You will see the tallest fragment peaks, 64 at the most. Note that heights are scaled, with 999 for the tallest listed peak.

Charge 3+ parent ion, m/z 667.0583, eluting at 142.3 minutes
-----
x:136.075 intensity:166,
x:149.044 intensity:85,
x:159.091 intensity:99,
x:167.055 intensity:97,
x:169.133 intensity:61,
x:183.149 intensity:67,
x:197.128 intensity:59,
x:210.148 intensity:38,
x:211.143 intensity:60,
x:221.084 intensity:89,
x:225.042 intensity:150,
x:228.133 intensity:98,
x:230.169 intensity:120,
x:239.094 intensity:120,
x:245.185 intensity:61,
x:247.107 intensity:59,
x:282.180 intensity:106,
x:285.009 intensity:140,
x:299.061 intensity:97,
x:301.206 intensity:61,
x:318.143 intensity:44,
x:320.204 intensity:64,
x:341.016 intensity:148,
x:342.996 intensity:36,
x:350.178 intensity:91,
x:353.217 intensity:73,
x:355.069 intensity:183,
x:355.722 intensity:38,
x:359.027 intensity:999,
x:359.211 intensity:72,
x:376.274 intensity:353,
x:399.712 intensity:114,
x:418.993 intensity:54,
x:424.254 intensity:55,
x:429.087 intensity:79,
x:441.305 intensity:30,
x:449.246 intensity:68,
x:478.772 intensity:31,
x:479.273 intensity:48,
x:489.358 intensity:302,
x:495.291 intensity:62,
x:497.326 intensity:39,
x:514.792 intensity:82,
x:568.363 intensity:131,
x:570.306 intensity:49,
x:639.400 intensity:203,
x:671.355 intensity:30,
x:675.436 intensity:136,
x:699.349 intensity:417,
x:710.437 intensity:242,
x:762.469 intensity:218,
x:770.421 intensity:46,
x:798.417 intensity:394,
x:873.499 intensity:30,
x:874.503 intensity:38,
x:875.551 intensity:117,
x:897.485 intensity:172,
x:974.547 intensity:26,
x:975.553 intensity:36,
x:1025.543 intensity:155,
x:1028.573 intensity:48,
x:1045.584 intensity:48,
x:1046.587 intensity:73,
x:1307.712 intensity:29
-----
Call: [+229.1629]-EPNEVVQVLSWLK[+229.1629] [0.99]
Calculated mass: 1998.1556 Da; Matched intensity: 36%; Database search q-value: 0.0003; Organism: Drosophila melanogaster; Precursor neutral mass: 1998.153 Da; Order not fixed by the main ion series: P2-N3
Ion assignments: 376.274: y1, 489.358: y2, 245.185: y2(2+), 675.436: y3, 762.469: y4, 875.551: y5, 359.211: b1, 570.306: b3, 699.349: b4, 798.417: b5, 897.485: b6, 1025.543: b7, 671.355: a4, 770.421: a5, 159.091: immonium W, 230.169: tag ion

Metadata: The sample material stems from Drosophila melanogaster. Proteolysis: trypsin. The peptide ions were fragmented by HCD; the mass spectrometer was Orbitrap Fusion.